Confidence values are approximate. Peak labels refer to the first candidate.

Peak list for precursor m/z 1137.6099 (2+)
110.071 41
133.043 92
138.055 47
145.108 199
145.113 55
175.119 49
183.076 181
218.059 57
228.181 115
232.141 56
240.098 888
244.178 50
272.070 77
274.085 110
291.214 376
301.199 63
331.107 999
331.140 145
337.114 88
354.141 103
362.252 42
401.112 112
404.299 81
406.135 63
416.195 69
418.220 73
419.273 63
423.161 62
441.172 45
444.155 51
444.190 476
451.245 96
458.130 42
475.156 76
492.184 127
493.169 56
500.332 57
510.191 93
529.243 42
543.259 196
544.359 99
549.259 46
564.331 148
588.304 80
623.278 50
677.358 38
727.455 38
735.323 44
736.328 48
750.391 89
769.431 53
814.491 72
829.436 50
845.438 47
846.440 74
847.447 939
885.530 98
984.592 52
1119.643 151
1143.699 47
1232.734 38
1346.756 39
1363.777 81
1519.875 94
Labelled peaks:
291.21 y1
404.30 y2
564.33 y3
750.39 y5
847.45 y6
1119.64 y7
1232.73 y8
1346.76 y9
274.09 b2
331.11 b3
444.19 b4
543.26 b5
829.44 y6-H2O
416.20 a4
218.06 internal C[+57.0215]G
444.16 internal PGEC[+57.0215]
500.33 internal NLK[+144.1021]
133.04 immonium C(cam)
145.11 cleaved tag
Best candidate: [+42.0106]-AC[+57.0215]GLVASNLNLK[+144.1021]PGEC[+57.0215]LK[+144.1021], almost certain
PTMs: acetylation on the N-terminus, carbamidomethylation on C2, an iTRAQ 4-plex tag on K12, carbamidomethylation on C16 and an iTRAQ 4-plex tag on K18; Molecular formula: C92[13C]6H168N26[15N]2O29S2; Explained intensity: 51%; Backbone bonds with an ion: 12 of 17; From protein: Galectin-1 (Lgals1, P16045); Position in protein: 2-19; Organism: Mus musculus

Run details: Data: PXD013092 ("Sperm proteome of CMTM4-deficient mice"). Biological source: Mus musculus. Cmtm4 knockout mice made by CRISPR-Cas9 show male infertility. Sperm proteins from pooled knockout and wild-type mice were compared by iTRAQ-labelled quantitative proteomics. Experimental condition: material: sperm; itraq mix: Cmtm4 knockout and wild type. enzyme=trypsin. The mass spectrometer used for acquisition was Q Exactive.